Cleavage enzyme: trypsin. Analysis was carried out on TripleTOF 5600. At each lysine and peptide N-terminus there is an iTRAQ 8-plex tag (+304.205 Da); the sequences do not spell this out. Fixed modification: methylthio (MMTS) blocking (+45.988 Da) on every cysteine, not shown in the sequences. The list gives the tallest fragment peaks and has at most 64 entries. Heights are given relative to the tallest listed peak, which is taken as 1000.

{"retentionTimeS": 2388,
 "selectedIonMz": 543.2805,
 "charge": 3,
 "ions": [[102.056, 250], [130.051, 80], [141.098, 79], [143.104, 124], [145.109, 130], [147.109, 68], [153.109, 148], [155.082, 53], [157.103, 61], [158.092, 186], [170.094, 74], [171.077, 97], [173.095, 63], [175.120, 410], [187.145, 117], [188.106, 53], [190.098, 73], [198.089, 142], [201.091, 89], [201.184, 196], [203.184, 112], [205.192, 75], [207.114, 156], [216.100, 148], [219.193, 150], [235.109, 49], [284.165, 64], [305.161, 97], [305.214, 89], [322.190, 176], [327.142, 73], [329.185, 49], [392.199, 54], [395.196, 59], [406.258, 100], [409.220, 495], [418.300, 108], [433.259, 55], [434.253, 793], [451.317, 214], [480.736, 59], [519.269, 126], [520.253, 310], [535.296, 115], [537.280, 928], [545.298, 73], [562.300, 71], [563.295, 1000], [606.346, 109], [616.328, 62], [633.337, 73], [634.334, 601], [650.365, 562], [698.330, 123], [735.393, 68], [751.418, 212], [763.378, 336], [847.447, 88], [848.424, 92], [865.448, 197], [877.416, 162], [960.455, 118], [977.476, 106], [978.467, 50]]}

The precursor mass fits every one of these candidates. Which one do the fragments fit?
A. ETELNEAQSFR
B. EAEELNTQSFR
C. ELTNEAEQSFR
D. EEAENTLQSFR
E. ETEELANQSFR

D, peptide EEAENTLQSFR. Matched b and y fragment ions: 6 for A, 8 for B, 5 for C, 13 for D and 6 for E.

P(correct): 99%
Peak identities: 102.056: immonium E; 158.092: y1-NH3; 175.120: y1; 198.089: internal NT-H2O; 207.114: internal SF-CO; 216.100: internal NT; 235.109: internal SF; 305.161: y2-NH3; 305.214: intact tag; 322.190: y2; 392.199: y3-NH3; 406.258: a1; 409.220: y3; 434.253: b1; 519.269: y4-H2O; 520.253: y4-NH3; 535.296: a2; 537.280: y4; 545.298: b2-H2O; 563.295: b2; 606.346: a3; 616.328: b3-H2O; 633.337: y5-NH3; 634.334: b3; 650.365: y5; 751.418: y6; 763.378: b4; 847.447: y7-H2O; 848.424: y7-NH3; 865.448: y7; 877.416: b5; 960.455: b6-H2O; 977.476: y8-NH3; 978.467: b6